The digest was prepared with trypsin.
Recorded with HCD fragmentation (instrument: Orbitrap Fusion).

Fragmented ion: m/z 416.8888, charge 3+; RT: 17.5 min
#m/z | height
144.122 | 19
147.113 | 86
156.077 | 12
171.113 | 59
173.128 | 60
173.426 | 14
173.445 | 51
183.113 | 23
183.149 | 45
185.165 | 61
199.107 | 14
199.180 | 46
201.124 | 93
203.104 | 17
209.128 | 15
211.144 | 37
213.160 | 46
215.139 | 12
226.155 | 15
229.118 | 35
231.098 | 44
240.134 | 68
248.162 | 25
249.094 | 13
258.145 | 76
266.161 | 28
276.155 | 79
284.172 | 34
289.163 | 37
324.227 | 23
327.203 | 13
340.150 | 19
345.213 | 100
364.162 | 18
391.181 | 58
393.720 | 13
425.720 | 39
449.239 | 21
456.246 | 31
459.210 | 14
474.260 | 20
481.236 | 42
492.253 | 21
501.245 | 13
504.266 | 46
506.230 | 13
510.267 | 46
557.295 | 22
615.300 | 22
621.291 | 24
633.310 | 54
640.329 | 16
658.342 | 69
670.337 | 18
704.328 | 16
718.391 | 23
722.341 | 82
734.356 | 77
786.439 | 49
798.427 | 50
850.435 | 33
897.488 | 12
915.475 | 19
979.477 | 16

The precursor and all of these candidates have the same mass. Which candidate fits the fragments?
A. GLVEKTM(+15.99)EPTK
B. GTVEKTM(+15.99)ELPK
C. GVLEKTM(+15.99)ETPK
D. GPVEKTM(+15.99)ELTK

GLVEKTM(+15.99)EPTK, choice A.

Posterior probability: 99%
Peaks accounted for: y1+ at 147.113; b2+ at 171.113; y4-NH3++ at 229.118; y2+ at 248.162; y3-H2O+ at 327.203; y3+ at 345.213; y7-CH4SO++ at 393.720; y7++ at 425.720; y4-H2O+ at 456.246; y4+ at 474.260; y8-H2O++ at 481.236; int EKTM(+15.99) at 506.230; y5-CH4SO+ at 557.295; y5+ at 621.291; y6-CH4SO+ at 658.342; y6-H2O+ at 704.328; y6+ at 722.341; y7-CH4SO+ at 786.439; y7+ at 850.435; y8-CH4SO+ at 915.475; y8+ at 979.477